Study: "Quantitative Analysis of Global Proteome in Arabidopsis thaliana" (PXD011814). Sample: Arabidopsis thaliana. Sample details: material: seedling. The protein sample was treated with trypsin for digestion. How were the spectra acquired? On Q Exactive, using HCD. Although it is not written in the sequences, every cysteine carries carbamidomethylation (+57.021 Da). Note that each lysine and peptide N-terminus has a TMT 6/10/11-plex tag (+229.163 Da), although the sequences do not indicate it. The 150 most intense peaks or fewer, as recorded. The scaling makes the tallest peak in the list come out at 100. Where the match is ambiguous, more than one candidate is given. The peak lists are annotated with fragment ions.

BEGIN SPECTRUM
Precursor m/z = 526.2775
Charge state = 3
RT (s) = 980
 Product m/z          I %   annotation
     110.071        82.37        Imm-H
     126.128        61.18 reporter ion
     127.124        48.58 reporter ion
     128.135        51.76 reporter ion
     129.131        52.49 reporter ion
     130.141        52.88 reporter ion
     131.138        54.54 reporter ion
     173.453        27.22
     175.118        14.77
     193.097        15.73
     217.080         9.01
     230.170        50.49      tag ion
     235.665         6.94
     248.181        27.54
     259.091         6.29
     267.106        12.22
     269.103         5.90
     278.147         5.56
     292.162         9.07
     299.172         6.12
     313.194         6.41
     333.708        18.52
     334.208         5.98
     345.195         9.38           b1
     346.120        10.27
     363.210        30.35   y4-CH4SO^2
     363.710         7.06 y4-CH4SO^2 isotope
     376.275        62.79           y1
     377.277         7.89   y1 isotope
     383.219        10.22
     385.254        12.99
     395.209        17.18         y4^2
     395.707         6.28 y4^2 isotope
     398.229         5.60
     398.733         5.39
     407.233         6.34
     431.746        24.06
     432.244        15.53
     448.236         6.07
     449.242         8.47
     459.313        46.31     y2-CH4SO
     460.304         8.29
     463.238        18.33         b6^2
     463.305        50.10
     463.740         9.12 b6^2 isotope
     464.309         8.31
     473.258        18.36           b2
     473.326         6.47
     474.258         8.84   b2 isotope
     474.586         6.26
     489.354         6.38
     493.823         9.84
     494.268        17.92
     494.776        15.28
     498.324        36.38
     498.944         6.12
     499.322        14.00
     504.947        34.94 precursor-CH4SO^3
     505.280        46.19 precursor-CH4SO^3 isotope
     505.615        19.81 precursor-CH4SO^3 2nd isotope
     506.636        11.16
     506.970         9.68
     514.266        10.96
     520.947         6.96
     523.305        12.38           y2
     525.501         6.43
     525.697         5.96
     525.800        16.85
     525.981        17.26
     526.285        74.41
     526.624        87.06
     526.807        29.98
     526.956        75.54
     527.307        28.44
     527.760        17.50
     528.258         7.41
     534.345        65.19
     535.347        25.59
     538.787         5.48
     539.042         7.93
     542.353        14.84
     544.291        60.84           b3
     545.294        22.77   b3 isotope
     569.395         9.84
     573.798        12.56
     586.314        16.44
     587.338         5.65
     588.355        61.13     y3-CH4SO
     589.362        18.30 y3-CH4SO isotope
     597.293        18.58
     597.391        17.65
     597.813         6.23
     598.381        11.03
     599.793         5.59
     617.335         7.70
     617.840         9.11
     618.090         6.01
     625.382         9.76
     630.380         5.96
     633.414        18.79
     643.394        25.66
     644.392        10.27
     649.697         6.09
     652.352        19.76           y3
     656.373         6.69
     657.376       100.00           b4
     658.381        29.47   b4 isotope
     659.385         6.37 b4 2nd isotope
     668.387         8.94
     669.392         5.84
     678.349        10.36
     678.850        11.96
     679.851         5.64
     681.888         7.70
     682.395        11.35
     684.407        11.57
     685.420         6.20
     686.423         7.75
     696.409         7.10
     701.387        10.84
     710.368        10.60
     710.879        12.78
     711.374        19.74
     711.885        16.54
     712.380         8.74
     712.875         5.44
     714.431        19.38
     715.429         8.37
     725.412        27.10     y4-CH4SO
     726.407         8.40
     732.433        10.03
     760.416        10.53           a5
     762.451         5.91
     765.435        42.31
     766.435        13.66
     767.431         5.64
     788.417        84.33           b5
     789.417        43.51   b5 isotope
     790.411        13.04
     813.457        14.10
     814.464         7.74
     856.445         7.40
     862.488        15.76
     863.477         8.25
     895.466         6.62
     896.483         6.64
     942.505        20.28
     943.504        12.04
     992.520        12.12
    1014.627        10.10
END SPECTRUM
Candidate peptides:
* DQALMHEM(+15.99)K [near certain, 99%]
Chemical formula: C61[13C]8H115N15[15N]2O20S2
Monoisotopic mass: 1575.8155 Da
Matched intensity: 44%
Backbone bonds with an ion: 8 of 8
Neutral mass: 1575.811 Da